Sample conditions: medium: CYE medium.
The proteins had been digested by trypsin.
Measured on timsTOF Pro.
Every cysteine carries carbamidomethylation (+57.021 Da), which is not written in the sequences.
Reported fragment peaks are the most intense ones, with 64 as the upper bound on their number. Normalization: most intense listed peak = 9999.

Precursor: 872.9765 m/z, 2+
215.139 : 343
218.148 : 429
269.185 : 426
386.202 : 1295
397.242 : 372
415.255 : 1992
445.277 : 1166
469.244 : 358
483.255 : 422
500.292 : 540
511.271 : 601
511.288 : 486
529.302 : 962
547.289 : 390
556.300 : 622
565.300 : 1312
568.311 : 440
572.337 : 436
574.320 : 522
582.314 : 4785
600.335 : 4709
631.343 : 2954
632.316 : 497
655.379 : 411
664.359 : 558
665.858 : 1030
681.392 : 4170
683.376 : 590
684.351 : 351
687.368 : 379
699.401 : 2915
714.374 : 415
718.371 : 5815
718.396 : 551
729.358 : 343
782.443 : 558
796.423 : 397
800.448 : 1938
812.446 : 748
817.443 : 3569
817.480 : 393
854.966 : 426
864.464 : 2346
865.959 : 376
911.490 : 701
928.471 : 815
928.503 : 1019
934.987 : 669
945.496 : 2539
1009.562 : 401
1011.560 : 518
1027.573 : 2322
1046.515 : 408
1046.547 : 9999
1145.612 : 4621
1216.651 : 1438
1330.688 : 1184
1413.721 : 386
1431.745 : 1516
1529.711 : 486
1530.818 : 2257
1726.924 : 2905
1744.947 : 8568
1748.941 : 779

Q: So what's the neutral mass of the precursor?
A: Subtract 1.00728 from the m/z and multiply the result by 2: 1743.938 Da.

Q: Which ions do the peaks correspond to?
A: 218.148 is y2 +AK; 445.277 is y4 +NL; 574.320 is y5 +E; 631.343 is y6 +G; 718.371 is y7 +S; 817.443 is y8 +V; 945.496 is y9 +Q; 1046.547 is y10 +T; 1145.612 is y11 +V; 1216.651 is y12 +A; 1330.688 is y13 +N; 665.858 is y13 2+; 1431.745 is y14 +T; 1530.818 is y15 +V; 215.139 is b2 +TL; 415.255 is b4 +VT; 529.302 is b5 +N; 600.335 is b6 +A; 699.401 is b7 +V; 800.448 is b8 +T; 928.503 is b9 +Q; 1027.573 is b10 +V; 556.300 is y5-H2O; 928.471 is y9-NH3; 1413.721 is y14-H2O; 397.242 is b4-H2O; 511.288 is b5-H2O; 582.314 is b6-H2O; 681.392 is b7-H2O; 782.443 is b8-H2O; 911.490 is b9-NH3; 1009.562 is b10-H2O; 572.337 is a6; 864.464 is precursor-NH3 2+; 1744.947 is precursor; 386.202 is int. VTNA

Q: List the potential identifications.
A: TLVTNAVTQVSGENLAK
Match probability: 99%